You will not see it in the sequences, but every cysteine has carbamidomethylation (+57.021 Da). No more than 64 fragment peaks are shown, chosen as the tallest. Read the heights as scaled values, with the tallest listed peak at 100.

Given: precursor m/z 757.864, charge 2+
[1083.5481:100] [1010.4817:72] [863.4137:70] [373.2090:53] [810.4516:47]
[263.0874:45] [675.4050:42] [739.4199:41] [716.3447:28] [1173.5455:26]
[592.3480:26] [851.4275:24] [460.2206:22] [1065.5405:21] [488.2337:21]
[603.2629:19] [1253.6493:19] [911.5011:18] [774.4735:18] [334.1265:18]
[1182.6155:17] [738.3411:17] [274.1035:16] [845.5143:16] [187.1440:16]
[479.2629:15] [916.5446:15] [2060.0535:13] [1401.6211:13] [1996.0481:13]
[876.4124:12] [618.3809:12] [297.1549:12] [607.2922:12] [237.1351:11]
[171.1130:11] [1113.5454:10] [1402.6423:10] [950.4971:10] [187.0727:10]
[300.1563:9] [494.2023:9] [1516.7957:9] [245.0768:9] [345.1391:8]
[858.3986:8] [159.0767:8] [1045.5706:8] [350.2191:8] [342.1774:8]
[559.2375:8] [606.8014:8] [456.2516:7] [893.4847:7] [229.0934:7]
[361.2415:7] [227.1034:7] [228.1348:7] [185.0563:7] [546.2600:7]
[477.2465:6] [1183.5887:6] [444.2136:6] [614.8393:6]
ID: LGGNYFFLDDPEK
Match confidence: 0.99
Modified residues: none
Chemical formula: C71H99N15O22
Calculated monoisotopic mass: 1513.7089 Da
Explained intensity: 29%
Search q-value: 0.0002
Protein: ABC transporter domain-containing protein (SMACR_02792, A0A8S8ZVH1)
Protein positions: 495-507
Species: Sordaria macrospora
Residues whose order the peaks leave open: P11-K13
Identified fragments: 171.1130 = b2, 228.1348 = b3, 229.0934 = int(GGN), 342.1774 = b4, 373.2090 = y3, 488.2337 = y4, 603.2629 = y5, 716.3447 = y6, 863.4137 = y7, 1010.4817 = y8, 1173.5455 = y9, 1401.6211 = y12

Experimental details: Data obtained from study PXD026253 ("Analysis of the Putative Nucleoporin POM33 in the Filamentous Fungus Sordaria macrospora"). The sample was obtained from Sordaria macrospora. Sample details: material: mycelium; medium: biomalt maize medium (BMM), liquid; time: 3 days growth; extract: anti-TagRFP-T pulldown, in-gel tryptic digest. For digestion, trypsin was used. Measurements were performed with Q Exactive HF as the instrument. Note that fragments of known charge are reported as if singly charged.